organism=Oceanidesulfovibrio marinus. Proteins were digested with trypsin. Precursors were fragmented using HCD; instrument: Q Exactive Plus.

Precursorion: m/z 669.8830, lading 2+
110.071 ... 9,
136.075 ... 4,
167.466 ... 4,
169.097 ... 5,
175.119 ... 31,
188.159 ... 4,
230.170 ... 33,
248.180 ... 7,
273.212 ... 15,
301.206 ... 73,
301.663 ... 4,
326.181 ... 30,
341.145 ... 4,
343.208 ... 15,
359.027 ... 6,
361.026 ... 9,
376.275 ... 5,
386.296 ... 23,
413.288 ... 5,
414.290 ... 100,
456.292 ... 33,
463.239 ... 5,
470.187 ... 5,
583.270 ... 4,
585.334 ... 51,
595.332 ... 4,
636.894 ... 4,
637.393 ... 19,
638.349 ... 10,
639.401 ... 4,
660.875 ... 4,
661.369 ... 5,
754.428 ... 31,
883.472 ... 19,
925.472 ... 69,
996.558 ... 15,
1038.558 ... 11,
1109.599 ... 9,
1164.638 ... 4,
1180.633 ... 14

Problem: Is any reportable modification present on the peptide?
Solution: Yes, it carries a TMT 6/10/11-plex tag on the N-terminus.

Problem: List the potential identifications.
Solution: (tmt)-AIPQDELPAR
Confidence: 99%
Other contenders: none close

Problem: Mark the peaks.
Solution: 169.097: int. PA, 175.119: y1, 230.170: intact tag, 273.212: a1, 301.206: b1, 326.181: y3-NH3, 341.145: int. PQD, 343.208: y3, 386.296: a2, 414.290: b2, 456.292: y4, 463.239: y8^2+, 470.187: int. PQDE, 583.270: int. PQDEL, 585.334: y5, 639.401: b4, 660.875: p-H2O^2+, 661.369: p-NH3^2+, 754.428: b5, 883.472: b6, 925.472: y8, 996.558: b7, 1038.558: y9, 1164.638: b9

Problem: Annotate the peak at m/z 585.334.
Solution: It is y5 at m/z 585.334: the last 5 residues (ELPAR), charge 1+.

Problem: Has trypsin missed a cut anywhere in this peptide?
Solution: Missed sites: 0.

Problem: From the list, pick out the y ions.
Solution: y1, y3, y4, y5, y8 and y9.